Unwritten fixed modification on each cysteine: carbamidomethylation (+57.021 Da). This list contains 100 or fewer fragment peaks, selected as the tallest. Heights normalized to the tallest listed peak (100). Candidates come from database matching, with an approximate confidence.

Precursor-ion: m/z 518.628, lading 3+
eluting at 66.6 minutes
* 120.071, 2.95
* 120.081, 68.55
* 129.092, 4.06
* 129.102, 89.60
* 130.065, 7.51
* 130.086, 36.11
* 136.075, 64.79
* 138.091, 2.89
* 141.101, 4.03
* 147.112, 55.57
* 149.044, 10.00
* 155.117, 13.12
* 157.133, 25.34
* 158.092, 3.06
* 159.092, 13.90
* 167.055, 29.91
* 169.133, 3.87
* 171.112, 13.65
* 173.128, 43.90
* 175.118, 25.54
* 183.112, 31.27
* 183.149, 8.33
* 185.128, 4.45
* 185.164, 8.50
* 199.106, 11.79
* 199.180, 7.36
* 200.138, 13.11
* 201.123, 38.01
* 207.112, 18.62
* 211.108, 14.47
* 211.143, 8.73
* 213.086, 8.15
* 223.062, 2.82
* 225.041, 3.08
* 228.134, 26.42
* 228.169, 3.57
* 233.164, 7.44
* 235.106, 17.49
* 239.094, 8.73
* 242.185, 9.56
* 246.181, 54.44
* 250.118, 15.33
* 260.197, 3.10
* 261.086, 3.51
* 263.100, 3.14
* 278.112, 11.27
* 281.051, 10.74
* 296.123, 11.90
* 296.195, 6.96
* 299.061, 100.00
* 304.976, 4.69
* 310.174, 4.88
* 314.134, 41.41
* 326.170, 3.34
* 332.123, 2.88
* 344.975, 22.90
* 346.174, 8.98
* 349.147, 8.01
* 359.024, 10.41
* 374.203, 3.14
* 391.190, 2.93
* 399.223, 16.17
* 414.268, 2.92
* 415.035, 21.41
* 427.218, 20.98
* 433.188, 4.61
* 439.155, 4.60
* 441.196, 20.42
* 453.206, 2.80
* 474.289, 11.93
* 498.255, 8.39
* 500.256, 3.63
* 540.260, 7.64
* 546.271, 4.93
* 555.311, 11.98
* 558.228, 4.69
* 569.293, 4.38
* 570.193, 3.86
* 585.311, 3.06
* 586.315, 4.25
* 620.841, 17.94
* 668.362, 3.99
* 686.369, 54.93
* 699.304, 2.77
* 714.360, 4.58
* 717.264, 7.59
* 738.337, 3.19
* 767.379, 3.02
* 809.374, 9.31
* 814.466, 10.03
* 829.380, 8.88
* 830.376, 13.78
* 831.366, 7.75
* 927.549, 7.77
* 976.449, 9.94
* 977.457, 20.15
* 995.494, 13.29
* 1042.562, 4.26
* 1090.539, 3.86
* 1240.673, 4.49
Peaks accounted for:
129.102  y1-H2O
130.086  y1-NH3
147.112  y1
173.128  a2
183.112  b2-H2O
201.123  b2
228.169  y2-H2O
246.181  y2
296.123  int(PTD-H2O)
296.195  b3-H2O
314.134  int(PTD)
326.170  int(PDL)
399.223  y7-NH3 2+
427.218  int(LPTD)
441.196  int(PDLD)
474.289  y4
555.311  int(PTDLK)
620.841  y11 2+
668.362  y6-H2O
686.369  y6
814.466  y7
927.549  y8
1240.673  y11
Proposed peptide: LSLPTDLKPDLDVK (99%)
Mods: none; Chemical formula: C70H120N16O23; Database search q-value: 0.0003; Organism: Mus musculus; Measured neutral mass: 1552.862 Da

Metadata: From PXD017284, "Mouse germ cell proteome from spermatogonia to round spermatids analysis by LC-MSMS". Source species: Mus musculus. Sample details: material: male germ cells; fraction: fraction 3. The peptides result from digestion with trypsin. Precursors were fragmented using HCD; instrument: Q Exactive HF.